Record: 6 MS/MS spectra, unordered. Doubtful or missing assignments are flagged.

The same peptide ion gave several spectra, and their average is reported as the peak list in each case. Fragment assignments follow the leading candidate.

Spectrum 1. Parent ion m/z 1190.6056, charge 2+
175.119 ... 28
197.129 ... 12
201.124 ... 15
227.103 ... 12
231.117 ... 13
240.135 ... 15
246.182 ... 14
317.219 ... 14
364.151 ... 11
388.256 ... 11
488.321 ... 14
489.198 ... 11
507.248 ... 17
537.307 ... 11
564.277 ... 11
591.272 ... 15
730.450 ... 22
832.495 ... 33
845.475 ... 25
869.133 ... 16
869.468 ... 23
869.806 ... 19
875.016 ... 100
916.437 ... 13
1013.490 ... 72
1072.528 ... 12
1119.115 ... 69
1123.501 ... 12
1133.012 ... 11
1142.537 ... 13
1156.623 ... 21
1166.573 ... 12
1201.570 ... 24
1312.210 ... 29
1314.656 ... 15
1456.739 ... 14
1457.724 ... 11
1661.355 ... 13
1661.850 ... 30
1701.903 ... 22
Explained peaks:
| m/z | ion |
|---|---|
| 246.182 | y2+ +VK |
| 317.219 | y3+ +A |
| 388.256 | y4+ +A |
| 1701.903 | y16+ |
| 1166.573 | b10+ |
Peptide call: AMSEFLPFSRPAMGVEELAAVK
Certainty: 50%
Lower-ranked matches: [+71.0371]-MSEFLPFSRPAMGVEELAAVK, probability 40%
More than one peptide fits the precursor and some of the fragments.

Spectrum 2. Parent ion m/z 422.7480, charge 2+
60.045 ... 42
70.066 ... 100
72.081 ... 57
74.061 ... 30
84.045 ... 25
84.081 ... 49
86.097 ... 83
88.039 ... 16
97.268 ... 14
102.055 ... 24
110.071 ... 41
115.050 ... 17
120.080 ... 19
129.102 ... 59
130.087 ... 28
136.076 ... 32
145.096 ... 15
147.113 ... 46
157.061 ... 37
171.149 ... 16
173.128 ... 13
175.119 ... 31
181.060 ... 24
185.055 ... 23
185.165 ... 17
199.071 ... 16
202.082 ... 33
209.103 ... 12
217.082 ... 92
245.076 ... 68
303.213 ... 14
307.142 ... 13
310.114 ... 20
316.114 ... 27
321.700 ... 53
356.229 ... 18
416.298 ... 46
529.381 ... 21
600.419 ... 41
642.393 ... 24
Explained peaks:
| m/z | ion |
|---|---|
| 147.113 | y1+ +K |
| 303.213 | y2+ +R |
| 416.298 | y3+ +I |
| 529.381 | y4+ +L |
| 600.419 | y5+ +A |
| 245.076 | b2+ +DE |
| 316.114 | b3+ +A |
| 129.102 | y1-H2O+ |
| 130.087 | y1-NH3+ |
| 356.229 | y6-H2O++ |
| 88.039 | a1+ |
| 217.082 | a2+ |
| 84.045 | E-H2O immonium |
| 84.081 | K-NH3 immonium |
| 86.097 | L/I immonium |
| 102.055 | E immonium |
Peptide call: DEALIRK
Certainty: 99%
Lower-ranked matches: none
Calculated mass: 843.4814 Da
Backbone bonds with an ion: 5 of 6
Protein match: Deoxyribose-phosphate aldolase (deoC, P0A6L0)
Protein positions: 147-153

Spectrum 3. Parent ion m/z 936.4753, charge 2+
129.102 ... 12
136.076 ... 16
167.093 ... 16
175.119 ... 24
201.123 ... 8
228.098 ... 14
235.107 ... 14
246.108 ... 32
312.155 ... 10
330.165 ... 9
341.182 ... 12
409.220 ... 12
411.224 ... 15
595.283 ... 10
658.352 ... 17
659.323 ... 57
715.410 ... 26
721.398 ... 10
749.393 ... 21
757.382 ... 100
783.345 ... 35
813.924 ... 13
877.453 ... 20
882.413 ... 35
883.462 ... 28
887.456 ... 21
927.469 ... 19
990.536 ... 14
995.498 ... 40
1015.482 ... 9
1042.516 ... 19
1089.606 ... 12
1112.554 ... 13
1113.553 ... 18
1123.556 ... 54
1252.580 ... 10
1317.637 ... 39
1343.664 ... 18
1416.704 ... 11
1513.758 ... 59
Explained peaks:
| m/z | ion |
|---|---|
| 175.119 | y1+ +R |
| 409.220 | y3+ +AY |
| 595.283 | y5+ +GE |
| 783.345 | y7+ +GM |
| 882.413 | y8+ +V |
| 995.498 | y9+ +I |
| 1123.556 | y10+ +Q |
| 1317.637 | y11+ +H[+57.0215] |
| 659.323 | y11++ |
| 1416.704 | y12+ +V |
| 1513.758 | y13+ +P |
| 757.382 | y13++ |
| 813.924 | y14++ +L |
| 246.108 | b3+ +SGT |
| 749.393 | b7+ |
| 877.453 | b8+ +Q |
| 990.536 | b9+ +I |
| 1089.606 | b10+ +V |
| 228.098 | b3-H2O+ |
| 341.182 | b4-H2O+ |
| 721.398 | a7+ |
| 927.469 | prec-H2O++ |
| 235.107 | int. AY |
| 136.076 | Y immonium |
Peptide call: SGTLPVH[+57.0215]QIVGMGEAYR
Certainty: 99%
Lower-ranked matches: none
Calculated mass: 1870.9360 Da
Backbone bonds with an ion: 11 of 16
Protein match: Cysteine desulfurase IscS (iscS, P0A6B7)
Protein positions: 241-257

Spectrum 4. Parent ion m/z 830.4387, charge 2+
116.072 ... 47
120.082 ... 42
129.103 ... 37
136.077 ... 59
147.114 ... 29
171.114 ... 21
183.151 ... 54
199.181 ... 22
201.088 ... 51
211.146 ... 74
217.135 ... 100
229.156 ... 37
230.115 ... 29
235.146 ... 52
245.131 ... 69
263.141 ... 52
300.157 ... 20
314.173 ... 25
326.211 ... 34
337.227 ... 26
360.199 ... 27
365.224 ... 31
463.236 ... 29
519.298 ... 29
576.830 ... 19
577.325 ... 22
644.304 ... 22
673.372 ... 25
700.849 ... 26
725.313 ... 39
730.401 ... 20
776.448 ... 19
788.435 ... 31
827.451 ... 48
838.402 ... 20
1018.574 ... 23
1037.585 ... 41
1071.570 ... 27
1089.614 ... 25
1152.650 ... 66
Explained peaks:
| m/z | ion |
|---|---|
| 147.114 | y1+ +K |
| 776.448 | y6+ |
| 1018.574 | y8+ +LE |
| 1089.614 | y9+ +A |
| 730.401 | y12++ +IEQ |
| 201.088 | b2+ +AE |
| 314.173 | b3+ +I |
| 644.304 | b11++ |
| 700.849 | b12++ +L |
| 129.103 | y1-H2O+ |
Peptide call: AEIEQALEHHELIK
Certainty: 99%
Lower-ranked matches: none
Calculated mass: 1658.8628 Da
Backbone bonds with an ion: 8 of 13
Protein match: RNA-binding protein YhbY (yhbY, P0AGK4)
Protein positions: 35-48

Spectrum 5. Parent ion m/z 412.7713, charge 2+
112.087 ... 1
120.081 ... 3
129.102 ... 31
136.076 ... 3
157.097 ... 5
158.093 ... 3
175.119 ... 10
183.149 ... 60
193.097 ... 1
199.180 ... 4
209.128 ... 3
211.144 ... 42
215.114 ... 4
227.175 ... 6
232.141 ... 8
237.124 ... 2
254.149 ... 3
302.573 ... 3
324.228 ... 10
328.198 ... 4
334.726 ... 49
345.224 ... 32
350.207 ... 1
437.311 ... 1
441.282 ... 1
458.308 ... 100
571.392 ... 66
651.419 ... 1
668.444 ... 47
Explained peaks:
| m/z | ion |
|---|---|
| 175.119 | y1+ +R |
| 458.308 | y4+ +GIL |
| 571.392 | y5+ +I |
| 668.444 | y6+ +P |
| 334.726 | y6++ |
| 157.097 | b1+ +[+43.0058]-I |
| 254.149 | b2+ +P |
| 158.093 | y1-NH3+ |
| 441.282 | y4-NH3+ |
| 651.419 | y6-NH3+ |
| 129.102 | a1+ |
| 183.149 | int. PI-CO |
| 199.180 | int. IL-CO |
| 211.144 | int. PI |
| 227.175 | int. IL |
| 112.087 | R-NH3 immonium |
Peptide call: [+43.0058]-IPIGILR
Certainty: 75%
Lower-ranked matches: [+43.0058]-LPLGLLR, probability 15%; [+43.0058]-IPIIGLR, probability 5%

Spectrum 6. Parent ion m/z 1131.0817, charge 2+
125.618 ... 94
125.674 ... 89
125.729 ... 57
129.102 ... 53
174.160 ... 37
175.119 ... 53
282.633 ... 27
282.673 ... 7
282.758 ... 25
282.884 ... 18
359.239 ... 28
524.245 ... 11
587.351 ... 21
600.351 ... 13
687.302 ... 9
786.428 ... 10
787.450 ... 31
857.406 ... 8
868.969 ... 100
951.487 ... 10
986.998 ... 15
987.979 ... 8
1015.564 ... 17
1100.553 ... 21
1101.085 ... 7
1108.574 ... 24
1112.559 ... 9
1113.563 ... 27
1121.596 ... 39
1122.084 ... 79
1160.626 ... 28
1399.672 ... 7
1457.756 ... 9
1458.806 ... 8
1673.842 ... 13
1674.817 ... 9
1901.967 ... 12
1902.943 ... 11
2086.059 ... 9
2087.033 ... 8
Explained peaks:
| m/z | ion |
|---|---|
| 175.119 | y1+ +R |
| 359.239 | y3+ +AI |
| 587.351 | y5+ +VE |
| 1160.626 | y10+ |
| 524.245 | b5+ |
| 687.302 | b6+ +Y |
| 857.406 | b8+ +VA |
| 1674.817 | b15+ |
| 1902.943 | b17+ +VE |
| 2087.033 | b19+ +AI |
| 1457.756 | y13-H2O+ |
| 986.998 | y17-NH3++ |
| 1122.084 | prec-H2O++ |
Peptide call: VTAHDYVASR[+0.9840]PVFTEVEAIR
Certainty: 90%
Lower-ranked matches: none
Calculated mass: 2260.1488 Da
Backbone bonds with an ion: 7 of 19
Protein match: Allantoinase (allB, P77671)
Protein positions: 206-225

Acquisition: Sample organism: Escherichia coli. Dissociation method: HCD.